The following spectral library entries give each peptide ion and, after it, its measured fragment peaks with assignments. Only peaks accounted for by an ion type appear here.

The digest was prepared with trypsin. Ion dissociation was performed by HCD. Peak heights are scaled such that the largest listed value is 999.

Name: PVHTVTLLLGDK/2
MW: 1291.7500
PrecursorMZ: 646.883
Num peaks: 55
110.0714 999 Imm-H
129.1024 202 y_1-H2O+
130.0863 120 y_1-NH3+
147.1131 219 y_1+
169.1338 369 a_2+
179.1184 30 b_2-H2O+
197.1284 77 b_2+
209.1405 23 internal-VH-CO
211.1194 29 internal-HT-CO
215.1391 26 internal-TL
221.1037 25 internal-HT-H2O
227.1758 38 internal-LL
237.1351 140 internal-VH
239.1143 185 internal-HT
244.1287 19 y_2-H2O+
262.1402 123 y_2+
286.1405 25 internal-LGD
302.1722 19 internal-TVT
319.1614 319 y_3+
320.1725 43 internal-VHT-H2O
328.2239 30 internal-TLL
334.1873 168 b_3+
338.1830 53 internal-VHT
399.2248 23 internal-LLGD
415.2553 75 internal-TVTL
417.2233 46 b_4-H2O+
427.2941 27 internal-VTLL
432.2455 264 y_4+
435.2353 64 b_4+
439.2315 35 internal-HTVT
441.3057 21 internal-TLLL
516.2942 66 b_5-H2O+
534.3057 98 b_5+
539.8170 818 y_10-H2O++
545.3290 155 y_5+
548.8223 654 y_10++
589.3513 112 y_11-H2O++
598.3558 40 y_11++
617.3430 39 b_6-H2O+
635.3502 24 b_6+
637.8790 60 prec-H2O++
658.4143 71 y_6+
730.4260 65 b_7-H2O+
748.4362 66 b_7+
759.4604 209 y_7+
833.5284 26 a_8+
843.5128 47 b_8-H2O+
858.5303 349 y_8+
861.5200 75 b_8+
941.5675 52 y_9-H2O+
959.5782 535 y_9+
1078.6219 52 y_10-H2O+
1096.6362 189 y_10+
1146.6447 19 b_11+
1195.7098 26 y_11+
Estimated probability: 0.99

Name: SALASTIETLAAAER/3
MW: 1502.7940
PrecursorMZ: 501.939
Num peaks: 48
102.0550 194 Imm-E
115.0868 67 internal-AA-CO
131.0816 460 a_2+
143.0816 74 internal-AA
157.1339 129 internal-AL-CO
158.0929 39 y_1-NH3+
159.0766 301 b_2+
175.1190 303 y_1+
185.1286 115 internal-AL
187.1443 175 internal-TI-CO
189.0875 38 internal-ST
197.1291 27 internal-TI-H2O
201.0871 42 internal-AE
214.1189 28 internal-AAA
215.1390 106 internal-TI
242.1136 77 internal-AST-H2O
243.1343 42 internal-IE
254.1505 49 b_3-H2O+
256.1659 36 internal-ALA
260.1237 32 internal-AST
272.1607 202 b_3+
286.1757 22 internal-TLA
287.1358 51 y_2-NH3+
304.1613 54 y_2+
325.1882 26 b_4-H2O+
326.1703 55 internal-TIE-H2O
327.2025 27 internal-LAAA
343.1984 125 b_4+
344.1802 34 internal-TIE
358.1715 49 y_3-NH3+
373.2083 23 internal-LAST
375.1990 236 y_3+
429.2092 33 y_4-NH3+
446.2362 525 y_4+
499.2589 23 y_5-H2O+
500.2469 25 y_5-NH3+
513.2656 103 b_6-H2O+
517.2731 999 y_5+
531.2765 30 b_6+
626.3508 61 b_7-H2O+
630.3573 267 y_6+
731.4047 363 y_7+
773.4026 24 b_8+
842.4361 159 y_8-H2O+
860.4478 245 y_8+
955.5231 36 y_9-H2O+
973.5325 45 y_9+
1161.6084 27 y_11+
Estimated probability: 0.99

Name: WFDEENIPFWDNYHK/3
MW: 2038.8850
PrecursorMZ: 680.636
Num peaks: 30
102.0551 230 Imm-E
110.0714 761 Imm-H
120.0809 861 Imm-F
129.1024 422 y_1-H2O+
130.0863 224 y_1-NH3+
136.0759 779 Imm-Y
147.1130 256 y_1+
159.0919 785 Imm-W
266.1621 102 y_2-H2O+
284.1728 170 y_2+
306.1608 228 a_2+
334.1551 125 b_2+
373.1357 91 internal-EEN
374.1189 101 internal-DEE
488.1623 155 internal-DEEN
546.2363 110 internal-PFWD
553.7568 246 y_8++
561.2783 178 y_4+
578.2245 67 b_4+
676.3050 172 y_5+
707.2650 69 b_5+
804.2820 147 b_6-NH3+
821.3101 105 b_6+
823.3423 123 internal-PFWDNY
862.3826 494 y_6+
917.3698 82 b_7-NH3+
1009.4532 334 y_7+
1088.4977 92 y_8-H2O+
1089.4823 97 y_8-NH3+
1106.5072 999 y_8+
Estimated probability: 0.99

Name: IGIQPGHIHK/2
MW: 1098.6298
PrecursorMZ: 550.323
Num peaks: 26
101.0710 317 Imm-Q
110.0713 130 Imm-H
129.1020 47 y_1-H2O+
130.0862 60 y_1-NH3+
143.1181 214 a_2+
147.1127 113 y_1+
171.1129 253 b_2+
242.1499 117 internal-IQ
251.1508 84 internal-HI
266.1614 154 y_2-H2O+
284.1721 271 y_2+
284.1968 135 b_3+
292.1409 194 internal-PGH
299.1721 161 internal-GIQ
397.2560 46 y_3+
400.2135 228 y_7-NH3++
405.2236 252 internal-PGHI
412.2538 34 b_4+
534.3163 51 y_4+
542.2834 175 internal-PGHIH
591.3370 68 y_5+
688.3893 999 y_6+
703.3871 74 b_7+
799.4213 284 y_7-NH3+
816.4557 57 y_7+
986.5536 164 y_9+
Estimated probability: 0.99

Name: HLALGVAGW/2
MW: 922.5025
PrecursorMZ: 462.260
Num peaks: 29
101.0708 25 internal-AG-CO
110.0714 582 Imm-H
129.0657 25 internal-AG
157.1335 35 internal-LA-CO
159.0920 586 Imm-W
185.1288 39 internal-LA
187.0865 89 y_1-H2O+
205.0972 999 y_1+
223.1557 316 a_2+
228.1345 35 internal-GVA
244.1082 204 y_2-H2O+
251.1505 583 b_2+
262.1189 904 y_2+
304.1771 243 b_3-H2O+
322.1879 266 b_3+
333.1559 60 y_3+
341.2186 30 internal-ALGV
355.2341 26 internal-LALG
407.2766 44 a_4+
435.2724 103 b_4+
464.2995 57 a_5+
492.2935 473 b_5+
563.3694 267 a_6+
591.3620 453 b_6+
634.4049 72 a_7+
662.3999 97 b_7+
691.4248 47 a_8+
701.4086 28 b_8-H2O+
719.4217 82 b_8+
Estimated probability: 0.99

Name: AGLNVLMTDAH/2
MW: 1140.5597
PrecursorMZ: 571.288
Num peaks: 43
101.0709 75 a_2+
104.0530 67 Imm-M
110.0713 608 Imm-H
129.0660 72 b_2+
143.1180 136 internal-GL-CO
156.0770 999 y_1+
171.1131 85 internal-GL
185.1649 50 internal-VL-CO
186.1239 278 internal-NV-CO
200.1394 34 internal-LN-CO
209.1035 79 y_2-H2O+
213.1598 42 internal-VL
214.1189 177 internal-NV
217.0819 30 internal-TD
217.1369 65 internal-LM-CO
227.1141 459 y_2+
228.1344 256 internal-LN
242.1501 165 b_3+
245.1322 51 internal-LM
285.1557 150 internal-GLN
288.1187 67 internal-TDA
324.1311 32 y_3-H2O+
327.2028 139 internal-LNV
328.1990 34 a_4+
339.1670 86 b_4-NH3+
342.1411 208 y_3+
348.1223 36 internal-MTD
356.1931 186 b_4+
384.2262 51 internal-GLNV
419.1597 61 internal-MTDA
425.1785 86 y_4-H2O+
427.2660 74 a_5+
438.2350 89 b_5-NH3+
443.1892 388 y_4+
455.2614 121 b_5+
461.2060 47 internal-LMTD
556.2181 104 y_5-H2O+
574.2296 478 y_5+
669.3022 96 y_6-H2O+
687.3135 633 y_6+
786.3818 188 y_7+
883.3953 39 y_8-NH3+
900.4247 145 y_8+
Estimated probability: 0.99